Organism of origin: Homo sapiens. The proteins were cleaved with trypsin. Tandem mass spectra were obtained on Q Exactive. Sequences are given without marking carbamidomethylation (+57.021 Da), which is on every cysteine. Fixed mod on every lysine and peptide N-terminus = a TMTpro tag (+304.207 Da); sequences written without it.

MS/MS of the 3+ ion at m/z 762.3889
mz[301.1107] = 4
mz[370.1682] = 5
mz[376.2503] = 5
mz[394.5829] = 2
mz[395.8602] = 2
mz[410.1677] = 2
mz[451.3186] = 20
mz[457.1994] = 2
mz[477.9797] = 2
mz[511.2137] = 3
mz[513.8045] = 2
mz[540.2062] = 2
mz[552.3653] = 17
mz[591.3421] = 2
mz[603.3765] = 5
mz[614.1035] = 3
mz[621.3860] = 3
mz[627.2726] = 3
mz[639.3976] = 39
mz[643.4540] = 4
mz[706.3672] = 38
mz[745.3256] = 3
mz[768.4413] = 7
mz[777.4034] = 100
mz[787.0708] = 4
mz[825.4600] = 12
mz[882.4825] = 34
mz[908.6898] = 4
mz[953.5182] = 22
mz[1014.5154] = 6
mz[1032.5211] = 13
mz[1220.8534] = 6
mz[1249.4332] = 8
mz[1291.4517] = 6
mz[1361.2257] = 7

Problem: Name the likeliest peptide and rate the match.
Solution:
  AGGTDAPSANGEAGGESTK	0.99

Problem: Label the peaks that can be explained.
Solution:
m/z 451.3186: y1
m/z 552.3653: y2
m/z 639.3976: y3
m/z 768.4413: y4
m/z 825.4600: y5
m/z 882.4825: y6
m/z 953.5182: y7
m/z 376.2503: b1
m/z 591.3421: b4
m/z 706.3672: b5
m/z 777.4034: b6
m/z 1032.5211: b9
m/z 621.3860: y3-H2O
m/z 1014.5154: b9-H2O
m/z 301.1107: int. NGE
m/z 370.1682: int. PSAN

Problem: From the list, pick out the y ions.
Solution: y1, y2, y3, y4, y5, y6 and y7.

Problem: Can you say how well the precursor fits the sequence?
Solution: The theoretical value, m/z 762.3882, yields a relative error of +0.9 ppm.